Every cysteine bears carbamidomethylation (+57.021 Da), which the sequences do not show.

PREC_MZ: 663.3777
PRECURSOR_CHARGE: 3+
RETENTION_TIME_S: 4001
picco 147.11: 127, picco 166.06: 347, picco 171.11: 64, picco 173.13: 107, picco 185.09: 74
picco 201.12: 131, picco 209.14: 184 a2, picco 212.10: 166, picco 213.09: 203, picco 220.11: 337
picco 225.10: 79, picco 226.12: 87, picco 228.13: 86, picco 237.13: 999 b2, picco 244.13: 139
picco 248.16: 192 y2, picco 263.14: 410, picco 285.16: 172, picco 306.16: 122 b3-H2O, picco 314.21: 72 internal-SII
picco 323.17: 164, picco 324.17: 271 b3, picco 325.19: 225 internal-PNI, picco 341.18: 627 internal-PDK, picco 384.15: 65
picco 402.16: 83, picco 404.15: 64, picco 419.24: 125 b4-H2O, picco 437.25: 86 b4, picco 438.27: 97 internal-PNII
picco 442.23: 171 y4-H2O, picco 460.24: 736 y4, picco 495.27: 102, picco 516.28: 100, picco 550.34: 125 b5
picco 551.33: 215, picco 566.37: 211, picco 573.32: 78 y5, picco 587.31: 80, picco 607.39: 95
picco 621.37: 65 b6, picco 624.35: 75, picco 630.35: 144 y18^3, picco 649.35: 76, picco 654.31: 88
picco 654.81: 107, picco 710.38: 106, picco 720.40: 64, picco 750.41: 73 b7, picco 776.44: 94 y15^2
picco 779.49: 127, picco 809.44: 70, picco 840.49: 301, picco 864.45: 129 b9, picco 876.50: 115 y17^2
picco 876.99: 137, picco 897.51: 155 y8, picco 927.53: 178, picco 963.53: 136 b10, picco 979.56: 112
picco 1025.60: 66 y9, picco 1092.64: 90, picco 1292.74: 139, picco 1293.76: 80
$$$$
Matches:
#1 VHSIIAEGGVKPNIIPDKT	99%
Modifications: none | Calculated monoisotopic mass: 1987.1102 Da | Mass error: +0.5 ppm | Backbone bonds with an ion: 13 of 18 | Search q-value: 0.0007 | Protein: Peptidase M20 domain-containing protein 2 (NEMVEDRAFT_v1g132910, A7SUT4) | Position in protein: 221-239 | Precursor neutral mass: 1987.111 Da | Peptide ends: one end was not made by the enzyme | Stretches of unproven order: P12-I14, P16-D17, K18-T19

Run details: In terms of species, the sample is from Nematostella vectensis. Digested with trypsin. Acquisition: HCD on Q Exactive.